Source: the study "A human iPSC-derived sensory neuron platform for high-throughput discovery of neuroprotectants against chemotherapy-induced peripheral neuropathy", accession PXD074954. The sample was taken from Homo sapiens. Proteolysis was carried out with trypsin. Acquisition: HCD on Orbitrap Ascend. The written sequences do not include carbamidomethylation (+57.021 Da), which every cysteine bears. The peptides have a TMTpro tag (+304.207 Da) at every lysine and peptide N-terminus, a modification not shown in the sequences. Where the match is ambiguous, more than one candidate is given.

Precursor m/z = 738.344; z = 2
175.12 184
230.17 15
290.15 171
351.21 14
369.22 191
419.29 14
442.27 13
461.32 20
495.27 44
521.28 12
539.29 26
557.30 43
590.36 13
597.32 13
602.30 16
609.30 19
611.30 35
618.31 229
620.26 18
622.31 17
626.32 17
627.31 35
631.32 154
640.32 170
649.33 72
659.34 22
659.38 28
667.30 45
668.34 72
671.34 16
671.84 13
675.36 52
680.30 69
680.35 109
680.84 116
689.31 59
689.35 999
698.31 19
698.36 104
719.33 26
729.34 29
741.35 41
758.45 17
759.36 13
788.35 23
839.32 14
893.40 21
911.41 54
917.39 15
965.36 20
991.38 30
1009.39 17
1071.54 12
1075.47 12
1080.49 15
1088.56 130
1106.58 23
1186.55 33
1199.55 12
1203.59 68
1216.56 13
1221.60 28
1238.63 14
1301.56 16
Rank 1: RES[Phospho]VASGDDR
Certainty: 0.99
Modified residues: phosphorylation on S3
Molecular formula: C49[13C]7H96N17[15N]2O25P
Explained intensity: 45%
Source protein: Microtubule-associated protein 1B (MAP1B, P46821)
Organism: Homo sapiens
Residues the ladder does not order: A5-D8
Interpreted peaks: 175.12 y1 | 290.15 y2 | 461.32 b1 | 590.36 b2 | 602.30 b9-98^2 | 620.26 y6 | 659.38 b3-98 | 689.35 prec-98^2 | 719.33 y7 | 729.34 prec-18^2 | 758.45 b4-98 | 788.35 y8-98 | 917.39 y9-98 | 1088.56 b8-98 | 1186.55 b8 | 1203.59 b9-98 | 1301.56 b9